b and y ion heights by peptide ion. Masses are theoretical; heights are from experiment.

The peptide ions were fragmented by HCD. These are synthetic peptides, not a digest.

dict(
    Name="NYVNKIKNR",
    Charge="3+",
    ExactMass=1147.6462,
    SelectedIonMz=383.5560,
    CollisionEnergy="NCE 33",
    m_z=np.array([175.119,289.162,329.722,386.743,417.257,436.277,517.809,530.341,658.436,772.479]),
    h=np.array([26,44,26,75,98,75,39,100,37,46]),
    label=["y1","y2","y5^2","y6^2","y3","y7^2","y8^2","y4","y5","y6"]
)

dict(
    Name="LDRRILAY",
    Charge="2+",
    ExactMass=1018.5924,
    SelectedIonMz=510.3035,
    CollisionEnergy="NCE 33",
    m_z=np.array([182.081,253.118,271.164,327.706,384.248,396.248,419.767,453.761,541.320,635.388]),
    h=np.array([18,10,5,2,6,100,7,4,1,2]),
    label=["y1","y2","b4^2","b5^2","b6^2","y6^2","b7^2","y7^2","b4","y5"]
)

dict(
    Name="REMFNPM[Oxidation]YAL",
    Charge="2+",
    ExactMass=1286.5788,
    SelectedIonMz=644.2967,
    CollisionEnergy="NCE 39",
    m_z=np.array([132.102,203.139,286.151,339.655,388.181,417.191,564.260,678.303,775.356,922.391,1085.454]),
    h=np.array([5,5,2,7,4,9,13,100,3,17,1]),
    label=["y1","y2","b2","b5^2","b6^2","b3","b4","b5","b6","b7","b8"]
)

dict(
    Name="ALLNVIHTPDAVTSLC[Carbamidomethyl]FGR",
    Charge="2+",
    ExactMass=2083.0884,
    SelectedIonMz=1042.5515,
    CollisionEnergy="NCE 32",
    m_z=np.array([175.119,185.128,232.140,298.213,379.209,412.255,511.324,539.240,624.408,730.851,739.356,761.467,787.393,836.927,840.403,862.515,893.949,939.472,1010.509,1074.594,1125.536,1222.589,1323.636,1460.695,1573.779,1672.848,1786.891]),
    h=np.array([5,16,2,12,2,23,42,5,11,8,6,18,3,2,9,21,2,4,31,2,4,100,44,53,20,4,2]),
    label=["y1","b2","y2","b3","y3","b4","b5","y4","b6","y13^2","y6","b7","y14^2","y15^2","y7","b8","y16^2","y8","y9","b10","y10","y11","y12","y13","y14","y15","y16"]
)

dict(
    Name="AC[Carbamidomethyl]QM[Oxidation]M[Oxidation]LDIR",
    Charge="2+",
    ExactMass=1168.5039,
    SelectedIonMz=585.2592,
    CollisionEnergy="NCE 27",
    m_z=np.array([175.119,232.075,288.203,360.134,403.230,469.725,507.169,516.314,549.741,663.349,767.288,810.385,882.315,938.443,995.399]),
    h=np.array([30,57,100,18,28,34,10,13,41,21,3,41,12,60,3]),
    label=["y1","b2","y2","b3","y3","y7^2","b4","y4","y8^2","y5","b6","y6","b7","y7","b8"]
)

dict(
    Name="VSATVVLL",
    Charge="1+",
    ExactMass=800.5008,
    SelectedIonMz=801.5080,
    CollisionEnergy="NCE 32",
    m_z=np.array([187.108,245.186,258.145,359.193,458.261,557.329,670.413]),
    h=np.array([13,11,7,100,92,28,18]),
    label=["b2","y2","b3","b4","b5","b6","b7"]
)

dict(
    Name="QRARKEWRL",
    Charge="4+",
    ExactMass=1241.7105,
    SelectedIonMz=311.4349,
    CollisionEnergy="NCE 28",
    m_z=np.array([132.102,256.656,257.152,288.203,320.191,320.704,356.204,371.213,385.225,474.282,478.265,479.783,603.325,731.420]),
    h=np.array([14,31,6,100,13,27,28,22,19,93,25,36,35,8]),
    label=["y1","b4^2","b6^3","y2","y7^3","b5^2","b3","b8^3","b6^2","y3","b7^2","y7^2","y4","y5"]
)

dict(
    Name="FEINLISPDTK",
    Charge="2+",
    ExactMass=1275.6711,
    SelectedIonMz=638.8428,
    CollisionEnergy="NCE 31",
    m_z=np.array([147.113,248.160,277.118,363.187,390.202,460.240,504.245,547.272,617.329,660.356,773.440,887.483,1000.567,1129.610]),
    h=np.array([3,34,100,5,11,60,14,75,10,58,28,56,39,5]),
    label=["y1","y2","b2","y3","b3","y4","b4","y5","b5","y6","y7","y8","y9","y10"]
)

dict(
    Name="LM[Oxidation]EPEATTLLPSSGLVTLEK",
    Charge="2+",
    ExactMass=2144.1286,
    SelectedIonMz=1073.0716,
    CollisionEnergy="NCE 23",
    m_z=np.array([147.113,261.127,276.155,389.239,390.169,490.287,589.356,616.265,687.302,759.461,788.349,846.493,878.491,889.397,933.525,943.012,1002.481,1016.530,1030.578,1115.565,1143.662,1256.746,1357.794,1458.841,1529.879,1755.974]),
    h=np.array([1,6,3,3,16,7,2,3,12,2,10,2,22,6,1,13,21,1,100,46,32,9,10,7,2,3]),
    label=["y1","b2","y2","y3","b3","y4","y5","b5","b6","y7","b7","y8","y17^2","b8","y9","y18^2","b9","y19^2","y10","b10","y11","y12","y13","y14","y15","y17"]
)

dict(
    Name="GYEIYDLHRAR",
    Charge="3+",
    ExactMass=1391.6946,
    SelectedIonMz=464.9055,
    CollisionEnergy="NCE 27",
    m_z=np.array([175.119,221.092,326.704,350.135,384.217,465.749,522.291,586.812]),
    h=np.array([2,11,13,4,4,28,47,100]),
    label=["y1","b2","y5^2","b3","y6^2","y7^2","y8^2","y9^2"]
)

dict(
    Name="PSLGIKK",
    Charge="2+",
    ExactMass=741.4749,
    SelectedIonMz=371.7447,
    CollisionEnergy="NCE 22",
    m_z=np.array([147.113,185.092,275.208,279.702,298.176,323.218,355.198,388.292,445.313,468.282,558.397,596.377,645.429]),
    h=np.array([43,35,8,1,7,4,15,4,30,20,55,17,100]),
    label=["y1","b2","y2","y5^2","b3","y6^2","b4","y3","y4","b5","y5","b6","y6"]
)

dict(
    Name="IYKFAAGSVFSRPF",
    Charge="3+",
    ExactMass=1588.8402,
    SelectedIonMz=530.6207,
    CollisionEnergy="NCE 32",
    m_z=np.array([166.086,263.139,277.155,327.174,419.240,506.272,552.318,623.355,653.341,657.354,694.392,738.885,751.414,752.409,838.446,839.441,896.462,937.514,967.500,1038.537,1185.605]),
    h=np.array([3,13,4,9,7,49,2,2,100,7,3,4,3,11,12,8,6,2,3,3,5]),
    label=["y1","y2","b2","y5^2","y3","y4","b4","b5","y5","y12^2","b6","y13^2","b7","y6","b8","y7","y8","b9","y9","y10","y11"]
)

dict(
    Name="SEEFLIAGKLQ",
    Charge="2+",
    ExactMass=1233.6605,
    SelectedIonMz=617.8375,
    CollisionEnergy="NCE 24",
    m_z=np.array([147.076,217.082,260.160,346.124,388.255,445.277,493.193,516.314,574.322,606.277,629.398,719.361,742.482,790.398,889.551,975.515,1018.593,1088.599]),
    h=np.array([20,25,11,39,7,65,34,100,8,49,100,24,41,16,19,8,11,23]),
    label=["y1","b2","y2","b3","y3","y4","b4","y5","y10^2","b5","y6","b6","y7","b7","y8","b9","y9","b10"]
)

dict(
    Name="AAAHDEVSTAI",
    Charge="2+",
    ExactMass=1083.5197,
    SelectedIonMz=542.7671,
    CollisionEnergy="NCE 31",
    m_z=np.array([132.102,143.081,203.139,214.119,304.187,347.661,351.178,391.219,441.701,466.204,595.247,694.315,781.348,882.395,953.432]),
    h=np.array([93,7,80,5,7,20,10,3,6,19,45,100,33,42,38]),
    label=["y1","b2","y2","b3","y3","b7^2","b4","y4","b9^2","b5","b6","b7","b8","b9","b10"]
)